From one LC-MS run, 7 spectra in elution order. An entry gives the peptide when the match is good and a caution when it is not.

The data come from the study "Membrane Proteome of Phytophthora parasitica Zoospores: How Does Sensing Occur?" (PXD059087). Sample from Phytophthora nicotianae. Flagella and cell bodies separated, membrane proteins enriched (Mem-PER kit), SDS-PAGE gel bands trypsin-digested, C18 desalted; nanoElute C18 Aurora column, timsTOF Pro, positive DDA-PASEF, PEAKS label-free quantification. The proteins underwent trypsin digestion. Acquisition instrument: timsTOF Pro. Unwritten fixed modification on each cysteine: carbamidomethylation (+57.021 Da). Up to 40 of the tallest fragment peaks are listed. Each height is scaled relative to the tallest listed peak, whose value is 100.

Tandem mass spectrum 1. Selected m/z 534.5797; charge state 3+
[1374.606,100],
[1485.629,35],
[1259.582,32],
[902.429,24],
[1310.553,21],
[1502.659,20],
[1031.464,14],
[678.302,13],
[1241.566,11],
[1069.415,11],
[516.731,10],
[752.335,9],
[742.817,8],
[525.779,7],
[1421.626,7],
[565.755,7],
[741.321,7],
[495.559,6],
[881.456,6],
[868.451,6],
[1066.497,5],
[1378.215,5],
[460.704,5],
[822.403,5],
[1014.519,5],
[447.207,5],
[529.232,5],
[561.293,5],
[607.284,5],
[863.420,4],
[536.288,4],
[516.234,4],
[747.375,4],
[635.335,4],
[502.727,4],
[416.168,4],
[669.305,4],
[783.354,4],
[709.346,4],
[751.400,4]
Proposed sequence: VQDEVESHADGM(+15.99)LR 0.90
Formula: C64H104N20O26S | Cleavages seen: 6 of 13 | Neutral mass: 1600.717 Da | Residues whose order the peaks leave open: E4-V5, S7-A9, D10-R14
Assignments: 607.284 -> y5; 902.429 -> y8; 1031.464 -> y9; 516.234 -> y9(2+); 1259.582 -> y11; 1374.606 -> y12; 1502.659 -> y13; 1241.566 -> y11-H2O; 1485.629 -> y13-NH3; 742.817 -> y13-H2O(2+)

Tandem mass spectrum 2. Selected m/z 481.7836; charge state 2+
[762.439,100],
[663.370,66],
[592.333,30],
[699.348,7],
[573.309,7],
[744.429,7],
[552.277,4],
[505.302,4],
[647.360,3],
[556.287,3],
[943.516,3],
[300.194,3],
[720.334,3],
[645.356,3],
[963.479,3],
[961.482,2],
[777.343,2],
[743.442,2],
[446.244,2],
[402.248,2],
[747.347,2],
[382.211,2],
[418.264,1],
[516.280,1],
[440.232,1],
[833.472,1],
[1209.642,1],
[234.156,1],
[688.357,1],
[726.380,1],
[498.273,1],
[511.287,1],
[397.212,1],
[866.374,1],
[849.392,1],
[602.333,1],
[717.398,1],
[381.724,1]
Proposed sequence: SIVASSLASK 0.99
Formula: C41H75N11O15 | Cleavages seen: 5 of 9 | Neutral mass: 961.553 Da | Residues whose order the peaks leave open: S1-I2, L7-K10
Assignments: 418.264 -> y4; 505.302 -> y5; 592.333 -> y6; 663.370 -> y7; 762.439 -> y8; 381.724 -> y8(2+); 300.194 -> b3; 645.356 -> y7-H2O; 744.429 -> y8-H2O

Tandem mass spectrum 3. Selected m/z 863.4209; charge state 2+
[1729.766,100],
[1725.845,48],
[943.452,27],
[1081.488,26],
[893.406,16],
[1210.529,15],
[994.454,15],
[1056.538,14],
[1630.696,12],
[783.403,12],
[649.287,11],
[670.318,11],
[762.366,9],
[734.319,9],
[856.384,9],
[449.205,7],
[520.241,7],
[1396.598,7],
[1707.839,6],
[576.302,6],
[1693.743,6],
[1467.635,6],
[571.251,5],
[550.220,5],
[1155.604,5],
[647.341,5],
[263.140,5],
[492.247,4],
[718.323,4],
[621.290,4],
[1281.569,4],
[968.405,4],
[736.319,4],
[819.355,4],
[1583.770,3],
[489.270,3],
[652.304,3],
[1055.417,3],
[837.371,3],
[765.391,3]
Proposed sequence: AAAGGDGAVLPEEGATSPR 0.60; anything else 0.40
Neutral mass: 1724.827 Da
Assignments: 943.452 -> y9; 1056.538 -> y10; 1155.604 -> y11; 1583.770 -> y17; 571.251 -> b8; 670.318 -> b9; 783.403 -> b10; 652.304 -> b9-H2O; 765.391 -> b10-H2O; 1725.845 -> precursor

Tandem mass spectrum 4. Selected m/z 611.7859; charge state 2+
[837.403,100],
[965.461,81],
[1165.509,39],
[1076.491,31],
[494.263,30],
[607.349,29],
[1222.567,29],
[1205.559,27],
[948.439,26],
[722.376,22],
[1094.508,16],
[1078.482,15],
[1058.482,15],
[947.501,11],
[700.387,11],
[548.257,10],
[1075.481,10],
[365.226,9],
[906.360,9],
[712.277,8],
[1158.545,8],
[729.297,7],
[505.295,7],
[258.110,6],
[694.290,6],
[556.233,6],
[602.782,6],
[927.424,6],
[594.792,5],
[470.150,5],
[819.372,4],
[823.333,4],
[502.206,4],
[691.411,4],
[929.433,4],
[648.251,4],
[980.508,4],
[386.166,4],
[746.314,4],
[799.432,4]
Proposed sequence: GAEQDDLEAFK 0.99
Formula: C52H79N13O21 | Cleavages seen: 6 of 10 | Neutral mass: 1221.557 Da | Residues whose order the peaks leave open: G1-A2, E8-K11
Assignments: 494.263 -> y4; 607.349 -> y5; 722.376 -> y6; 837.403 -> y7; 965.461 -> y8; 1094.508 -> y9; 258.110 -> b3; 386.166 -> b4; 948.439 -> y8-NH3; 1076.491 -> y9-H2O; 712.277 -> b7-NH3; 602.782 -> precursor-H2O(2+); 1222.567 -> precursor

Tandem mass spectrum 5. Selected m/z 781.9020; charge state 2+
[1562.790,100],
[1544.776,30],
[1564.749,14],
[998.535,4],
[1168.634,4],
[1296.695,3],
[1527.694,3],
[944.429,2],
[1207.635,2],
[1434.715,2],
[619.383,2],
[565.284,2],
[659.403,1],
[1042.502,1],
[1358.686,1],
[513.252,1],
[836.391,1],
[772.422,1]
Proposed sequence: EHQGLSEYPLYVK 0.90
Formula: C72H107N17O22 | Cleavages seen: 4 of 12 | Neutral mass: 1561.789 Da | Residues whose order the peaks leave open: E1-H2, G4-L5, S6-Y8, P9-K13
Assignments: 619.383 -> y5; 998.535 -> y8; 1168.634 -> y10; 1296.695 -> y11; 565.284 -> b5; 944.429 -> b8

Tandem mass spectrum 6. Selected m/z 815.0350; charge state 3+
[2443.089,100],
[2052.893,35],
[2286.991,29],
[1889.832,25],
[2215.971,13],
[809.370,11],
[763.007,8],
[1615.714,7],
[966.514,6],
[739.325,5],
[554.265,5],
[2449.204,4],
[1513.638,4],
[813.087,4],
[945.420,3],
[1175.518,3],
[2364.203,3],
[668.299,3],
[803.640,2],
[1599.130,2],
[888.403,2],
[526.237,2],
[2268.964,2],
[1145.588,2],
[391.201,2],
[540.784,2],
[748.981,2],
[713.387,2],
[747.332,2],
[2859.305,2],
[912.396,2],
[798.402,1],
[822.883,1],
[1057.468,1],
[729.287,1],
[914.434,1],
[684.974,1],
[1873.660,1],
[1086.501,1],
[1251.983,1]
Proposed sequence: GVAYYNFDGSDSSNPANDVHVSK 0.90
Formula: C105H151N29O39 | Cleavages seen: 8 of 22 | Neutral mass: 2442.083 Da | Residues whose order the peaks leave open: G1-V2, F7-S13, P15-A16, N17-K23
Assignments: 798.402 -> y7; 966.514 -> y9; 540.784 -> y10(2+); 888.403 -> y17(2+); 1889.832 -> y18; 945.420 -> y18(2+); 2052.893 -> y19; 2215.971 -> y20; 739.325 -> y20(3+); 2286.991 -> y21; 763.007 -> y21(3+); 391.201 -> b4; 554.265 -> b5; 668.299 -> b6; 2268.964 -> y21-H2O; 912.396 -> b8-H2O; 809.370 -> precursor-NH3(3+); 2443.089 -> precursor

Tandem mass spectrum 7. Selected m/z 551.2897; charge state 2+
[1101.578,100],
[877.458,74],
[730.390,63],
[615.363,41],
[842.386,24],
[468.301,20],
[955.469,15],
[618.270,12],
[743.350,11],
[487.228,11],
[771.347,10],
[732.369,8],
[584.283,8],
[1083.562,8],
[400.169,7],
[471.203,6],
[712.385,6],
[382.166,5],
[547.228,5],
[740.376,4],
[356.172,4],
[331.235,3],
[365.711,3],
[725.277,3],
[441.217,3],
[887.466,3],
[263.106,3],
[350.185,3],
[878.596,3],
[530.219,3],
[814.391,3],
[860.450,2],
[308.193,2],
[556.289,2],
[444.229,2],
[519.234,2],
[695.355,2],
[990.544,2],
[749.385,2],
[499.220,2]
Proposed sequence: (-17.03)-QIFDFHAIK 0.99
Formula: C54H76N12O13 | Cleavages seen: 7 of 8 | Neutral mass: 1100.565 Da | Residues whose order the peaks leave open: F5-H6
Assignments: 331.235 -> y3; 615.363 -> y5; 730.390 -> y6; 877.458 -> y7; 990.544 -> y8; 771.347 -> b6; 842.386 -> b7; 955.469 -> b8; 712.385 -> y6-H2O; 743.350 -> a6; 814.391 -> a7; 1101.578 -> precursor; 356.172 -> internal FHA; 471.203 -> internal DFHA; 547.228 -> internal FDFH